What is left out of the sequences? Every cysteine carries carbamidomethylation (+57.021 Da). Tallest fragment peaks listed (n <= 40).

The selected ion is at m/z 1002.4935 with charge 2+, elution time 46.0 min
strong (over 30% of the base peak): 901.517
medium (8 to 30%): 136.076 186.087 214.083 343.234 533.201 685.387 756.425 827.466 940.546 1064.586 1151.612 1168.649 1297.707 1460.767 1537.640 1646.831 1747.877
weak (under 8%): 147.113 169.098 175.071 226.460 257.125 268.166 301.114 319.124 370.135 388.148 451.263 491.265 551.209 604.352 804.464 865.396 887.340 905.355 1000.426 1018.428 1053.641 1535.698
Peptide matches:
1. NAATGEYEDLLAAGVADPVK: 0.99
PTMs: none | Mass error: -6.1 ppm | Intensity explained: 36% | Cleavages seen: 13 of 19 | Observed mass: 2002.972 Da | Peptide ends: one end was not made by the enzyme | Order not fixed by the main ion series: N1-A2, G5-E6, G14-D17, P18-V19
Explained peaks: 147.113 [y(1)], 343.234 [y(3)], 685.387 [y(7)], 756.425 [y(8)], 827.466 [y(9)], 940.546 [y(10)], 1053.641 [y(11)], 1168.649 [y(12)], 1297.707 [y(13)], 1460.767 [y(14)], 1646.831 [y(16)], 1747.877 [y(17)], 186.087 [b(2)], 257.125 [b(3)], 136.076 [Y immonium]

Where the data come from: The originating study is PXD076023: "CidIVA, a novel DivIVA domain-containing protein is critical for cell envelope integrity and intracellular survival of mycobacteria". The sample: organism: Mycobacterium smegmatis; material: cell lysate immunoprecipitate; treatment: anti-FLAG pull-down; time: 12 h growth. The digestion used trypsin. Peptides were fragmented with HCD and the spectra were recorded on orbitrap.